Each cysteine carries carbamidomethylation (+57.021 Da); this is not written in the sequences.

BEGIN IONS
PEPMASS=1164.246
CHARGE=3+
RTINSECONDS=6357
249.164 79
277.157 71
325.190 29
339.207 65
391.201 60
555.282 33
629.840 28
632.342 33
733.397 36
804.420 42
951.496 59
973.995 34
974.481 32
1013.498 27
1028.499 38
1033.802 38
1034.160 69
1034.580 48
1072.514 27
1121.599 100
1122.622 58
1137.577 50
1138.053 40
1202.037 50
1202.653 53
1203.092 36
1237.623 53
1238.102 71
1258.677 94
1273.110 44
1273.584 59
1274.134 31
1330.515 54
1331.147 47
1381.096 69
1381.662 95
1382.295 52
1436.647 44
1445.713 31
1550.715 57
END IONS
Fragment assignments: 632.342 (y6), 733.397 (y7 +T), 804.420 (y8 +A), 951.496 (y9 +F), 1121.599 (y11 +GL), 1258.677 (y12 +H), 629.840 (y12(2+)), 973.995 (y18(2+)), 1137.577 (y21(2+) +NNV), 1237.623 (y23(2+) +AE), 1273.110 (y24(2+) +A), 277.157 (b2 +YL), 391.201 (b3 +N), 1436.647 (y27-NH3(2+)), 249.164 (a2), 325.190 (int(LNP)), 339.207 (int(PLQ)), 555.282 (int(PLQTD))
Ranking:
1. YLNPLQTDAAENNVCDINSVHGLFATGTIEGR selected as M+1 (0.40)
2. YLNPLQTDAAENNVCDIN(+0.98)SVHGLFATGTIEGR (0.20)
3. YLNPLQTDAAENN(+0.98)VCDINSVHGLFATGTIEGR (0.15)
4. YLNPLQTDAAEN(+0.98)NVCDINSVHGLFATGTIEGR (0.15)
5. another sequence or form (0.10)
Taxon: Homo sapiens

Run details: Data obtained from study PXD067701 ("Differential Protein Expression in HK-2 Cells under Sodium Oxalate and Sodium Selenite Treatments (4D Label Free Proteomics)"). Sample source (organism): Homo sapiens. Recorded for this sample: strain: HK-2; material: cells. The protein sample was treated with trypsin for digestion. Note that the data were acquired on Q Exactive with HCD fragmentation.